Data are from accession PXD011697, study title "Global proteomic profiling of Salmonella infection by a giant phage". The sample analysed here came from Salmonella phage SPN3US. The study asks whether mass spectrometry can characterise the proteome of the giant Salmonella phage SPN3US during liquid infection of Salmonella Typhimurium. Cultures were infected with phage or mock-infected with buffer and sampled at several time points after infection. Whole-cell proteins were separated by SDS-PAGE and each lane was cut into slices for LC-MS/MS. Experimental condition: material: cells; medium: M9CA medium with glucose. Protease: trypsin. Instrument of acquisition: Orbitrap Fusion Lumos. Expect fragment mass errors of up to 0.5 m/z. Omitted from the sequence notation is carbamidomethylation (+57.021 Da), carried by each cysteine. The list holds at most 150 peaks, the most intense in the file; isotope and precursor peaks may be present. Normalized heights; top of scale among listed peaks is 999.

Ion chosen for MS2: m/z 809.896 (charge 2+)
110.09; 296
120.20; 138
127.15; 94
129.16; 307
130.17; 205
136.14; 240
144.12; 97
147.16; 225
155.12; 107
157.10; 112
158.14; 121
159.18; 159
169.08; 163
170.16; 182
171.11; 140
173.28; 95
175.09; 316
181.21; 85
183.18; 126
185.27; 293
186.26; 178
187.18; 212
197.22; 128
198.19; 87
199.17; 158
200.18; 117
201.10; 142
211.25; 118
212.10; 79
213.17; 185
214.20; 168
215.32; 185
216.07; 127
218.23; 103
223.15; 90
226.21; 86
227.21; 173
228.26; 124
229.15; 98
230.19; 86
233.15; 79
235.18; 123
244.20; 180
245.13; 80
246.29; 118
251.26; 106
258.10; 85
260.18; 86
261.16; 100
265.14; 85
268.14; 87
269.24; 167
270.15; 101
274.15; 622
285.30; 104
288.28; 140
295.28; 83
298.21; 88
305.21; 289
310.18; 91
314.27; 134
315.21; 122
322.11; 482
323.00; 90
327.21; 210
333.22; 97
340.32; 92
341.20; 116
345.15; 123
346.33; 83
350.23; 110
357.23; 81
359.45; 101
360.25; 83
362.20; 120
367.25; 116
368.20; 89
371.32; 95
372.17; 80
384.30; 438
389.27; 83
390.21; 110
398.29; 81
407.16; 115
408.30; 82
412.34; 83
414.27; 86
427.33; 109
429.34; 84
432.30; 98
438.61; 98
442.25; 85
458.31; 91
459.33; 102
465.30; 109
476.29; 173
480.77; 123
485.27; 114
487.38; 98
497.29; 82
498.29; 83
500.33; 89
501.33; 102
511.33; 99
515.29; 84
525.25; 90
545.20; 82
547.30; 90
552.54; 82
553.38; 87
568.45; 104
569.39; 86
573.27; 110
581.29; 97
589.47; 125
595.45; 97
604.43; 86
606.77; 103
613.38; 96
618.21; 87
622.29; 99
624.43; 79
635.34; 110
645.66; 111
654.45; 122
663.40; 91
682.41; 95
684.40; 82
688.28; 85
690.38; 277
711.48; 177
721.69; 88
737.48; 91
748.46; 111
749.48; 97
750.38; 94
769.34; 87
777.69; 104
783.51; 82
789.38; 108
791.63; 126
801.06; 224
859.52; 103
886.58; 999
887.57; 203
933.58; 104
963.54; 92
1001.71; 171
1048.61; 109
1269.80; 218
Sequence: WYGPNDPVTLSDVR (99%)
Modified residues: none | Matched intensity: 22% | Neutral mass: 1617.777 Da
Peak labels:
Imm-Y	136.14
y1	175.09
y2	274.15
a2	322.11
b2	350.23
y3 or b3-H2O	389.27
b3	407.16
y4	476.29
y5	589.47
b5	618.21
y6	690.38
y7	789.38
precursor-H2O²⁺	801.06
y8	886.58
y8 13C	887.57
y12	1269.80